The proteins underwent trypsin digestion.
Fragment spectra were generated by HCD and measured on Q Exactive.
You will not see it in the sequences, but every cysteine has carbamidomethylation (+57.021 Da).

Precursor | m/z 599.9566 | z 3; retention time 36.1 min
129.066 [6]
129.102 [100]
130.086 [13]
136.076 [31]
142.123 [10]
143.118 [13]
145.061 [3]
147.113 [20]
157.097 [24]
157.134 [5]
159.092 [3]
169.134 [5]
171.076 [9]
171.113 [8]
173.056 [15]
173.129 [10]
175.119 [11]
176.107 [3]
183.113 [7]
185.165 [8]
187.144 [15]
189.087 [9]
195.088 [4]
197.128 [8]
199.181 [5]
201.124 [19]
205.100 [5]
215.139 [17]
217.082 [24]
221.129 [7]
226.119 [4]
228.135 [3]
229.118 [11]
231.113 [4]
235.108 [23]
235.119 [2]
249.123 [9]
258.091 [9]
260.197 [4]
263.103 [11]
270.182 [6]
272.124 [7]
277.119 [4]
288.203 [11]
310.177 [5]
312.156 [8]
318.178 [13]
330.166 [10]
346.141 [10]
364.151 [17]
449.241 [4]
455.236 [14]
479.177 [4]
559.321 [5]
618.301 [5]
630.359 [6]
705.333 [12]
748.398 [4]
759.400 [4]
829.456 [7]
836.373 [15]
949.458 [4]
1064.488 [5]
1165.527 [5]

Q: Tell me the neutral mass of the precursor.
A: Result 1796.848 Da; calc: (m/z − 1.00728) × 3.

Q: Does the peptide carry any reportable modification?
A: No, none to report.

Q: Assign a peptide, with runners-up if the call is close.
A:
1) GVITDFTDIMSYHGNK (firm)

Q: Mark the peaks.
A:
y1: 147.113
y3: 318.178
y4: 455.236
y5: 618.301
y6: 705.333
y7: 836.373
y8: 949.458
y9: 1064.488
y10: 1165.527
b2: 157.097
b3: 270.182
y1-NH3: 130.086
a2: 129.102
int(ITD-H2O): 312.156
int(ITD): 330.166
int(TDF-H2O): 346.141
int(TDF): 364.151
int(DFTD): 479.177
Y immonium: 136.076

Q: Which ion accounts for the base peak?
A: The peak at m/z 129.102 comes from a2, that is, the first 2 residues (GV), charge 1+, minus CO.

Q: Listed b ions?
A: b2 and b3.

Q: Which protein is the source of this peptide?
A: Porin OmpU (ompU, A0ABD4QS01), residues 119 to 134.

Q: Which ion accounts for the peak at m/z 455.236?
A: That's y4 at m/z 455.236, in other words the last 4 residues (HGNK), charge 1+.